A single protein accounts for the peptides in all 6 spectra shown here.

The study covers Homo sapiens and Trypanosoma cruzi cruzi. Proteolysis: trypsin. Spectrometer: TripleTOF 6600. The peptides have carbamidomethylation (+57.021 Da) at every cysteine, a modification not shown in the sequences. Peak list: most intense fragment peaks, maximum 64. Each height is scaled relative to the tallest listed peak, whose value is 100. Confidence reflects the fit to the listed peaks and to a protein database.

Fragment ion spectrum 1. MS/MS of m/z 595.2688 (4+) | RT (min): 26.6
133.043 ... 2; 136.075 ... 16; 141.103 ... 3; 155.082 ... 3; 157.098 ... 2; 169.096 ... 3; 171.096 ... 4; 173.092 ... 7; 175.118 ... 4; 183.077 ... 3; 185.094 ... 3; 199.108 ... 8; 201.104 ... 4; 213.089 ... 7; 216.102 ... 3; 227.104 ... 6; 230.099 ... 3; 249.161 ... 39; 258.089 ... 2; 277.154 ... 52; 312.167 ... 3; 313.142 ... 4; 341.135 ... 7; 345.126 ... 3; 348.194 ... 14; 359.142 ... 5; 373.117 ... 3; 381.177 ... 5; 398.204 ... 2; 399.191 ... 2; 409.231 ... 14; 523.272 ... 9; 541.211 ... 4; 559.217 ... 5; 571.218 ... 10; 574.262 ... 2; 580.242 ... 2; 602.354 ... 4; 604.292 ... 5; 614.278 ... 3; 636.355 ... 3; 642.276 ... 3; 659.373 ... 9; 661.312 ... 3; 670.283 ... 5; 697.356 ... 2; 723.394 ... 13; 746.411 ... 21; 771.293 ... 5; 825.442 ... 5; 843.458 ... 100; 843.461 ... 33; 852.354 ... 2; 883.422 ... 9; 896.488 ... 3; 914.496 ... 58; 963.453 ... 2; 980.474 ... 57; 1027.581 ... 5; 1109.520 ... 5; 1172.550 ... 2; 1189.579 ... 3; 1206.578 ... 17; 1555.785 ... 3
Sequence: EAPTCPDVSTNPEPCSLNPHR (0.99)
Matched peaks:
| m/z | ion |
|---|---|
| 133.043 | immonium C(cam) |
| 173.092 | a2 |
| 175.118 | y1 |
| 183.077 | b2-H2O |
| 359.142 | PTC internal |
| 373.117 | CPD internal |
| 381.177 | b4-H2O |
| 399.191 | b4 |
| 409.231 | y3 |
| 523.272 | y4 |
| 541.211 | b5-H2O |
| 559.217 | b5 |
| 571.218 | PTCPD internal |
| 614.278 | PDVSTN internal |
| 636.355 | y5 |
| 670.283 | PTCPDV internal |
| 723.394 | y6 |
| 771.293 | b7 |
| 852.354 | b8-H2O |
| 883.422 | y7 |
| 963.453 | y8-NH3 |
| 980.474 | y8 |
| 1109.520 | y9 |
| 1206.578 | y10 |
Likely interfering peptide: YLAPSGPSGTLK [z=2] - b2 277.154, b3 348.194, y6 602.354, y7 659.373, y9 843.458, y10 914.496, y11 1027.581

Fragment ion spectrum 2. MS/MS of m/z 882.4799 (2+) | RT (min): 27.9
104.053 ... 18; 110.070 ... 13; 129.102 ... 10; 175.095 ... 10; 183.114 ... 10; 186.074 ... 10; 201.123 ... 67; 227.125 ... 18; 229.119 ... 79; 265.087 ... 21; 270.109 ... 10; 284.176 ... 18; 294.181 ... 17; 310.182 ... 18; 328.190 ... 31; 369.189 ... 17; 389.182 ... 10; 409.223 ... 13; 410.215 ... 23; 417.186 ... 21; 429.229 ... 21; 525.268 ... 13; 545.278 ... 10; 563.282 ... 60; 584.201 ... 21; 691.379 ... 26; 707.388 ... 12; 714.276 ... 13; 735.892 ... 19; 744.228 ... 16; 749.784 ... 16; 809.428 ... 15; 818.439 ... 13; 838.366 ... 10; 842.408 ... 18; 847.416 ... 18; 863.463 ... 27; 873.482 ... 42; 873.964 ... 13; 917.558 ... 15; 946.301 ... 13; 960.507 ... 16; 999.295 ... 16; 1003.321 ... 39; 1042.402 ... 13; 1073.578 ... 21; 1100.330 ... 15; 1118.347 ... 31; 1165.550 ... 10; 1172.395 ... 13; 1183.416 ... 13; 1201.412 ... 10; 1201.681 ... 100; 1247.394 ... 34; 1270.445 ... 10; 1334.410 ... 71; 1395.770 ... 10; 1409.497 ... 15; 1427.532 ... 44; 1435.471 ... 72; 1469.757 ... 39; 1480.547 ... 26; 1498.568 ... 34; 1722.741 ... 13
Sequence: RPDNQHVILKPGDFK (0.99)
Matched peaks:
| m/z | ion |
|---|---|
| 110.070 | immonium H |
| 129.102 | y1-H2O |
| 270.109 | PGD internal |
| 294.181 | y2 |
| 369.189 | b3 |
| 545.278 | y5-H2O |
| 563.282 | y5 |
| 691.379 | y6 |
| 735.892 | b13(2+) |
| 809.428 | b14(2+) |
| 847.416 | b7 |
| 873.482 | precursor-H2O(2+) |
| 873.964 | precursor-NH3(2+) |
| 917.558 | y8 |
| 960.507 | b8 |
| 1073.578 | b9 |
| 1201.681 | b10 |
| 1395.770 | y12 |

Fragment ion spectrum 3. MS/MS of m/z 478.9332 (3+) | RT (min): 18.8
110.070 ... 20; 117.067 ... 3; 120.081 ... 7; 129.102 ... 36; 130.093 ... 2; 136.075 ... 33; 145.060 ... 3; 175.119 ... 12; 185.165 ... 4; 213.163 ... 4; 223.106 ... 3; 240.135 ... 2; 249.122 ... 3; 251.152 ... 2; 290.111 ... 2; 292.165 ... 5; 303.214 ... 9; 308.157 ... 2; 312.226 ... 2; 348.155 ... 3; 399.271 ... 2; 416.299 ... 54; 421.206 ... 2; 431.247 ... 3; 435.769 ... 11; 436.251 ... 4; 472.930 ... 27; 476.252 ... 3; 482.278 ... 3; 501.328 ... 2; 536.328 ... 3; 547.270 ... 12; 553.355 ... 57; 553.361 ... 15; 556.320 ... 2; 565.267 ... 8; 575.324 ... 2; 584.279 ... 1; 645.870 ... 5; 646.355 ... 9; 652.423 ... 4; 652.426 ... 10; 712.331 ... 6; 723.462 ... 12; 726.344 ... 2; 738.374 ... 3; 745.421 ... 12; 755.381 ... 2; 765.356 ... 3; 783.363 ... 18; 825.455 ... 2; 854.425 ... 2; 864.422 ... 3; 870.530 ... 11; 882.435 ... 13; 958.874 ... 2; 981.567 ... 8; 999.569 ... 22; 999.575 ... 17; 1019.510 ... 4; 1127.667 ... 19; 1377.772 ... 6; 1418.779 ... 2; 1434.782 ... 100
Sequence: GSYKEFAVHLKR (0.99)
Matched peaks:
| m/z | ion |
|---|---|
| 110.070 | immonium H |
| 117.067 | a2 |
| 120.081 | immonium F |
| 136.075 | immonium Y |
| 145.060 | b2 |
| 175.119 | y1 |
| 251.152 | HL internal |
| 290.111 | b3-H2O |
| 292.165 | YK internal |
| 303.214 | y2 |
| 348.155 | b6-NH3(2+) |
| 399.271 | y3-NH3 |
| 416.299 | y3 |
| 421.206 | YKE internal |
| 435.769 | y7(2+) |
| 472.930 | precursor-H2O(3+) |
| 476.252 | KEFA internal |
| 536.328 | y4-NH3 |
| 553.355 | y4 |
| 565.267 | b5 |
| 645.870 | y10(2+) |
| 652.426 | y5 |
| 712.331 | b6 |
| 723.462 | y6 |
| 765.356 | b7-H2O |
| 783.363 | b7 |
| 864.422 | b8-H2O |
| 870.530 | y7 |
| 882.435 | b8 |
| 981.567 | y8-H2O |
| 999.575 | y8 |
| 1127.667 | y9 |
| 1377.772 | y11 |
| 1434.782 | precursor |

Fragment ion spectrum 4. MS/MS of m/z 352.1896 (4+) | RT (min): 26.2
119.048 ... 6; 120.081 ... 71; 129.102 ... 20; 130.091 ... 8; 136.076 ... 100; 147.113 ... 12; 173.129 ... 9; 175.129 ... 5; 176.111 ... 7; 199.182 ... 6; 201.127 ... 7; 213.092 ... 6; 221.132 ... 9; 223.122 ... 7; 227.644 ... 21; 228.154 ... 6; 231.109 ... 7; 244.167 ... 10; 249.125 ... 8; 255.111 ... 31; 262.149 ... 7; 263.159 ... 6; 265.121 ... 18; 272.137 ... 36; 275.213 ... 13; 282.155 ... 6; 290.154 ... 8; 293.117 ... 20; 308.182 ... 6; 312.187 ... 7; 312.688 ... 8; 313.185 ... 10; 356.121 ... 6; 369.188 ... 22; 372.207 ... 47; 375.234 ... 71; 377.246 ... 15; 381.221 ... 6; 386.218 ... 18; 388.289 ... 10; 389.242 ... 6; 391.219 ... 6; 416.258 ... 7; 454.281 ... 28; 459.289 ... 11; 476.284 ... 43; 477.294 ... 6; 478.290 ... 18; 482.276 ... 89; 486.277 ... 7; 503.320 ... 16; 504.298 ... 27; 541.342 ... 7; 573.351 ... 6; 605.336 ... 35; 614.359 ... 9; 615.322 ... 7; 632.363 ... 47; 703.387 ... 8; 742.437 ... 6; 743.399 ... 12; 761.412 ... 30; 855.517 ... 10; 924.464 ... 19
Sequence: DRPIYEEDLKK (0.99)
Matched peaks:
| m/z | ion |
|---|---|
| 129.102 | y1-H2O |
| 136.076 | immonium Y |
| 147.113 | y1 |
| 255.111 | b2-NH3 |
| 272.137 | b2 |
| 275.213 | y2 |
| 369.188 | b3 |
| 372.207 | y6-H2O(2+) |
| 388.289 | y3 |
| 454.281 | a4 |
| 482.276 | b4 |
| 503.320 | y4 |
| 614.359 | y5-H2O |
| 632.363 | y5 |
| 743.399 | y6-H2O |
| 761.412 | y6 |
| 924.464 | y7 |

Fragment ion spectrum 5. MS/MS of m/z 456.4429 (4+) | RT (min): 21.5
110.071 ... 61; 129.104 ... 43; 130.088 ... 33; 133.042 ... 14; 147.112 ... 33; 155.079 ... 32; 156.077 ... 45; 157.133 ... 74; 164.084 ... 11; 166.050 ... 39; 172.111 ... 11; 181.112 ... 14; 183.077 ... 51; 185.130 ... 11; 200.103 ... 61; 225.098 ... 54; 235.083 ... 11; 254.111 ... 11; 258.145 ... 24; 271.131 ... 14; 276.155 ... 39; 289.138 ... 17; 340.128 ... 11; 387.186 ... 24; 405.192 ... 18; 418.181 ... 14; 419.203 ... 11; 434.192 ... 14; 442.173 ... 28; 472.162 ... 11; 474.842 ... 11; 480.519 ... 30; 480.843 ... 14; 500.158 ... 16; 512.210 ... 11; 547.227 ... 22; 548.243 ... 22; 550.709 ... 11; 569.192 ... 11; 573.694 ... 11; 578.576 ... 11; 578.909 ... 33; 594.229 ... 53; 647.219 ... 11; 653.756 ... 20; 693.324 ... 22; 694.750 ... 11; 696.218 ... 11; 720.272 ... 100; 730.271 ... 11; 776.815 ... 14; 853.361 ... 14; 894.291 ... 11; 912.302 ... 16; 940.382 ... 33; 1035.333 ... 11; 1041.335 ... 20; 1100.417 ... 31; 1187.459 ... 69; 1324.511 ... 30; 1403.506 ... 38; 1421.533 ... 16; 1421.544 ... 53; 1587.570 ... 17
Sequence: AQALDHSCSCCKEEK (0.99)
Matched peaks:
| m/z | ion |
|---|---|
| 110.071 | immonium H |
| 129.104 | y1-H2O |
| 130.088 | y1-NH3 |
| 133.042 | immonium C(cam) |
| 147.112 | y1 |
| 157.133 | AL-CO internal |
| 172.111 | a2 |
| 183.077 | b2-NH3 |
| 185.130 | AL internal |
| 200.103 | b2 |
| 225.098 | HS internal |
| 254.111 | b3-NH3 |
| 258.145 | y2-H2O |
| 276.155 | y2 |
| 340.128 | DHS internal |
| 387.186 | y3-H2O |
| 405.192 | y3 |
| 418.181 | y6-H2O(2+) |
| 442.173 | y10(3+) |
| 472.162 | HSCS internal |
| 480.519 | y11(3+) |
| 500.158 | DHSC internal |
| 550.709 | y8(2+) |
| 594.229 | y9(2+) |
| 653.756 | y10-H2O(2+) |
| 693.324 | y5 |
| 720.272 | y11(2+) |
| 776.815 | y12(2+) |
| 853.361 | y6 |
| 940.382 | y7 |
| 1100.417 | y8 |
| 1187.459 | y9 |
| 1324.511 | y10 |
| 1421.533 | y11-H2O |

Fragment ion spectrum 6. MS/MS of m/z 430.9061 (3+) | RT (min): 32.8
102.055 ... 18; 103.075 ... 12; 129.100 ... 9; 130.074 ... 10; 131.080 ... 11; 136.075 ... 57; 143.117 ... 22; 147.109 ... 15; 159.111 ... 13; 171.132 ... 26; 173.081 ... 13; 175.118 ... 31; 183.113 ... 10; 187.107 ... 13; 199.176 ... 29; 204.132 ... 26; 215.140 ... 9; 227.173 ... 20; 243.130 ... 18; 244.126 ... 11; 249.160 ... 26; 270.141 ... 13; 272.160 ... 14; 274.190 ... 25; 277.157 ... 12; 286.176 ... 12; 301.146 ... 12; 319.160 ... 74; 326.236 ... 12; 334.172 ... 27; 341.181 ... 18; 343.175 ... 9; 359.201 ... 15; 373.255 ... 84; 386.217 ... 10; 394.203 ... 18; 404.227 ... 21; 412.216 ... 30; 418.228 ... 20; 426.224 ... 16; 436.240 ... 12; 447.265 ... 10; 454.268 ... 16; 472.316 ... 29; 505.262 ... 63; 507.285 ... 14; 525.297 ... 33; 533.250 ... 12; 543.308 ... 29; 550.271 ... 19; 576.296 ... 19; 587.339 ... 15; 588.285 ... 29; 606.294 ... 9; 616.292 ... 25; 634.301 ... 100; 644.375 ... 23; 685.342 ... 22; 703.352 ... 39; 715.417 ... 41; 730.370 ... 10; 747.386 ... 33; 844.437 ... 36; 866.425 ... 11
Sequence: GLYLEAGDVVVR (0.99)
Matched peaks:
| m/z | ion |
|---|---|
| 102.055 | immonium E |
| 136.075 | immonium Y |
| 143.117 | a2 |
| 175.118 | y1 |
| 274.190 | y2 |
| 334.172 | b3 |
| 373.255 | y3 |
| 447.265 | b4 |
| 472.316 | y4 |
| 576.296 | b5 |
| 644.375 | y6 |
| 715.417 | y7 |
| 844.437 | y8 |

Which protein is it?
Mucin-2 (MUC2, Q02817, Homo sapiens).